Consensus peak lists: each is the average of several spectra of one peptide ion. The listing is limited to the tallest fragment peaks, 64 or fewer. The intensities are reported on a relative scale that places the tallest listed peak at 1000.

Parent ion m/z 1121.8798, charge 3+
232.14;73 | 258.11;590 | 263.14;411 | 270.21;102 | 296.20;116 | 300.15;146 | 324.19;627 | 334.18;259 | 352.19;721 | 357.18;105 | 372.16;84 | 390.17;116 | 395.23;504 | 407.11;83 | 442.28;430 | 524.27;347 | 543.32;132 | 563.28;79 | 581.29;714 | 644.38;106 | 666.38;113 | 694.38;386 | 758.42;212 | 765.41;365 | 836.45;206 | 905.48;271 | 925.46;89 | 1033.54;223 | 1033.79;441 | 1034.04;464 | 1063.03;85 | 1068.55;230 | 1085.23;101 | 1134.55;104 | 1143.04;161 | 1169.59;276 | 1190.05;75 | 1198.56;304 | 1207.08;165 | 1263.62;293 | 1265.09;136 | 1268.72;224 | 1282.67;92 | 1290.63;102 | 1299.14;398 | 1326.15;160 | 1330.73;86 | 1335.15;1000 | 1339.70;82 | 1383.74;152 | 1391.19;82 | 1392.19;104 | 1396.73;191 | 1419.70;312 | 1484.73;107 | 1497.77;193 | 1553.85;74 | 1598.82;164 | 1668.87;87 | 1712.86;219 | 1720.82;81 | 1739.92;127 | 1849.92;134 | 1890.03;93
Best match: (bio)-VAEGIAAIQC(cam)GAFHNTTGGLTYFNTTPLGR (0.99)
Modified residues: biotinylation on the N-terminus and carbamidomethylation on C10
Calculated monoisotopic mass: 3362.6176 Da
Matched intensity: 38%
Cleavages seen: 21 of 29
Organism: Escherichia coli
Order not fixed by the main ion series: V1-E3, I5-A6, G11-F13, G19-L20, P27-L28, G29-R30
Peak assignments:
232.14;73 = y2 | 258.11;590 = internal AEG | 263.14;411 = ? | 270.21;102 = ? | 296.20;116 = ? | 300.15;146 = internal EGI | 324.19;627 = ? | 334.18;259 = ? | 352.19;721 = ? | 357.18;105 = ? | 372.16;84 = ? | 390.17;116 = ? | 395.23;504 = ? | 407.11;83 = ? | 442.28;430 = y4 | 524.27;347 = ? | 543.32;132 = y5 | 563.28;79 = ? | 581.29;714 = ? | 644.38;106 = y6 | 666.38;113 = ? | 694.38;386 = ? | 758.42;212 = y7 | 765.41;365 = ? | 836.45;206 = ? | 905.48;271 = y8 | 925.46;89 = y17++ | 1033.54;223 = ? | 1033.79;441 = ? | 1034.04;464 = ? | 1063.03;85 = y20++ | 1068.55;230 = y9 | 1085.23;101 = ? | 1134.55;104 = ? | 1143.04;161 = y21++ | 1169.59;276 = y10 | 1190.05;75 = ? | 1198.56;304 = y22-NH3++ | 1207.08;165 = y22++ | 1263.62;293 = y23++ | 1265.09;136 = ? | 1268.72;224 = ? | 1282.67;92 = ? | 1290.63;102 = y24-NH3++ | 1299.14;398 = y24++ | 1326.15;160 = y25-NH3++ | 1330.73;86 = ? | 1335.15;1000 = ? | 1339.70;82 = y12 | 1383.74;152 = ? | 1391.19;82 = y26++ | 1392.19;104 = ? | 1396.73;191 = y13 | 1419.70;312 = y27++ | 1484.73;107 = ? | 1497.77;193 = y14 | 1553.85;74 = ? | 1598.82;164 = y15 | 1668.87;87 = ? | 1712.86;219 = y16 | 1720.82;81 = ? | 1739.92;127 = ? | 1849.92;134 = y17 | 1890.03;93 = ?

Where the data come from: Sample species: Escherichia coli. Note that fragmentation was by HCD.